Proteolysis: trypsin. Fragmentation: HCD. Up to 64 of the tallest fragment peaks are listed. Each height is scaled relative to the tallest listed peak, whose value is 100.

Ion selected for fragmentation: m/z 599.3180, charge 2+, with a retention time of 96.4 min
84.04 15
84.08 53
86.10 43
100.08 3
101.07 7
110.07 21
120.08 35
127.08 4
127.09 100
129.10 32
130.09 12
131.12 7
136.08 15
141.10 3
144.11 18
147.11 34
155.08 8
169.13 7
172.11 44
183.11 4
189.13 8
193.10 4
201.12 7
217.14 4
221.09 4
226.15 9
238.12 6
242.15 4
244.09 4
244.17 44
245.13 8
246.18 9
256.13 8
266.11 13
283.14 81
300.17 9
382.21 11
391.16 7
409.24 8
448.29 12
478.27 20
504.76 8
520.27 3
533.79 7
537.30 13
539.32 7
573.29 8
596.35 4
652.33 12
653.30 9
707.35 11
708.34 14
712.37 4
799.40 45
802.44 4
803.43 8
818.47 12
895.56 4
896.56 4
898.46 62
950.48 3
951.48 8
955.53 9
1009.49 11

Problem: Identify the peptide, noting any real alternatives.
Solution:
1. (carb)-KQVFDQYVK	secure, 99%

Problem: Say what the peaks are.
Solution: immonium Q-NH3 84.04, immonium K-NH3 84.08, immonium Q 101.07, immonium F 120.08, y1-H2O 129.10, y1-NH3 130.09, immonium Y 136.08, a1 144.11, y1 147.11, b1 172.11, DQ internal 244.09, y2 246.18, b2-NH3 283.14, b2 300.17, b3-NH3 382.21, FDQ internal 391.16, y3 409.24, y8-H2O++ 504.76, y4-NH3 520.27, y4 537.30, y5 652.33, y6 799.40, y7 898.46, y8-NH3 1009.49

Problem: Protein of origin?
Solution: Transcription elongation regulator 1 (TCERG1, O14776), residues 703 to 711.

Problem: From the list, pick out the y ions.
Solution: y1, y2, y3, y4, y5, y6 and y7.